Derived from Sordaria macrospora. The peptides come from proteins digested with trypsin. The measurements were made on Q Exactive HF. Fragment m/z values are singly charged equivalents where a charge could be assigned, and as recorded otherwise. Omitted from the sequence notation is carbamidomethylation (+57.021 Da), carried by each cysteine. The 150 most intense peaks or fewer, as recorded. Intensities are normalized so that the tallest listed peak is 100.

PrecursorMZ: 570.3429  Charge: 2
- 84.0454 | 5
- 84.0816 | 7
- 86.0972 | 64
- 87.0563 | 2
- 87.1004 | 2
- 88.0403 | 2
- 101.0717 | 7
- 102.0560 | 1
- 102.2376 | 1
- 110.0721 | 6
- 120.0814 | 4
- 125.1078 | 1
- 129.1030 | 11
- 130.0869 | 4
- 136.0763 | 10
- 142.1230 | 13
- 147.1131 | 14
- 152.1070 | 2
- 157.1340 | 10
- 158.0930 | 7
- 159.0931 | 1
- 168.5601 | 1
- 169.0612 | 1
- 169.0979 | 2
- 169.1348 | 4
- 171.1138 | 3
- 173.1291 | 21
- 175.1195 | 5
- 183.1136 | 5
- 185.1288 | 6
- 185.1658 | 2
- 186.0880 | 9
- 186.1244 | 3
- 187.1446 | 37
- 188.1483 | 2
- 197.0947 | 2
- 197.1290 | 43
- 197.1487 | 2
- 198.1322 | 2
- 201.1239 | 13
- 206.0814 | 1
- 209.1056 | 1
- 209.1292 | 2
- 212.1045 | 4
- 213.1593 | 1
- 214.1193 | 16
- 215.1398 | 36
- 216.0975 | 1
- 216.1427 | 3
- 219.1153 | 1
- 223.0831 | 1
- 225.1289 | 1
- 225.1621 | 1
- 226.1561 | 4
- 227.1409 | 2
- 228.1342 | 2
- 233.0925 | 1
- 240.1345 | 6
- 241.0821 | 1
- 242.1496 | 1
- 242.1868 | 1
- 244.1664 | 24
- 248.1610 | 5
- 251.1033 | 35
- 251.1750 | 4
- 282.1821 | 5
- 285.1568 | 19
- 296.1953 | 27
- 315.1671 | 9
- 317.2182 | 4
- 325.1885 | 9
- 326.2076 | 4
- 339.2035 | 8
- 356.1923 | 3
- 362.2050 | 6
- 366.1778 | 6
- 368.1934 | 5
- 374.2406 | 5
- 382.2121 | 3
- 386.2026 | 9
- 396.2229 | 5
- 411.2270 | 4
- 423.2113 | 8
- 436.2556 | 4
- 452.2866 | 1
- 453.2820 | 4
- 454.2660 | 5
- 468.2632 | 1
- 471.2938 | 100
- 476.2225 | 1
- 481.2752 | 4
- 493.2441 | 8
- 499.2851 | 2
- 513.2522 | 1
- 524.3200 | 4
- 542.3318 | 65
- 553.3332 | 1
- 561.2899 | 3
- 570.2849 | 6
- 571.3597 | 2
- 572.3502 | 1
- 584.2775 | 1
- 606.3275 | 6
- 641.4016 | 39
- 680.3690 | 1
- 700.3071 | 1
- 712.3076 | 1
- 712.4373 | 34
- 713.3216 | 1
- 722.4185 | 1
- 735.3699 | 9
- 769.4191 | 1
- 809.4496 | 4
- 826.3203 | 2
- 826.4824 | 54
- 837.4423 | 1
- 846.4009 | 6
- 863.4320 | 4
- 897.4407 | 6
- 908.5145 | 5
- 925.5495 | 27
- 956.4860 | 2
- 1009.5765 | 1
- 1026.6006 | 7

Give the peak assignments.
- 84.0816: imm K-NH3
- 86.0972: imm L/I
- 87.0563: imm N
- 87.1004: imm L/I M+1
- 129.1030: y(1)-H2O
- 130.0869: y(1)-NH3
- 147.1131: y(1)
- 158.0930: int(NA-CO)
- 169.0979: int(AP)
- 171.1138: int(AV)
- 173.1291: int(TV-CO)
- 183.1136: int(TV-H2O)
- 186.0880: int(NA)
- 186.1244: int(VN-CO)
- 187.1446: a(2)
- 188.1483: a(2) M+1
- 197.1290: b(2)-H2O
- 198.1322: b(2)-H2O M+1
- 201.1239: int(TV)
- 212.1045: int(PGG)
- 214.1193: int(VN)
- 215.1398: b(2)
- 216.1427: b(2) M+1
- 228.1342: int(GGI)
- 242.1496: int(AVA)
- 242.1868: y(2)-H2O
- 285.1568: int(VNA)
- 296.1953: b(3)-H2O
- 315.1671: int(TVN)
- 317.2182: y(3)
- 325.1885: int(VAPG)
- 339.2035: int(AVAP)
- 356.1923: int(NAVA)
- 374.2406: y(4)
- 386.2026: int(TVNA)
- 411.2270: b(4)-NH3
- 454.2660: y(5)-NH3
- 471.2938: y(5)
- 481.2752: b(5)-H2O
- 499.2851: b(5)
- 542.3318: y(6)
- 641.4016: y(7)
- 712.4373: y(8)
- 809.4496: y(9)-NH3
- 826.4824: y(9)
- 908.5145: y(10)-NH3
- 925.5495: y(10)
- 1009.5765: y(11)-NH3
- 1026.6006: y(11)

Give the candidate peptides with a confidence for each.
ITVNAVAPGGIK
Assignment confidence: almost certain

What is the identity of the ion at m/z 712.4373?
Assignment for m/z 712.4373: y(8), i.e. the last 8 residues (AVAPGGIK), charge 1+.

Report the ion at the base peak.
Peak at m/z 471.2938, assigned y(5): the last 5 residues (PGGIK), charge 1+.

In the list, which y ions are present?
y1, y3, y4, y5, y6, y7, y8, y9, y10 and y11.

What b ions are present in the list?
b2 and b5.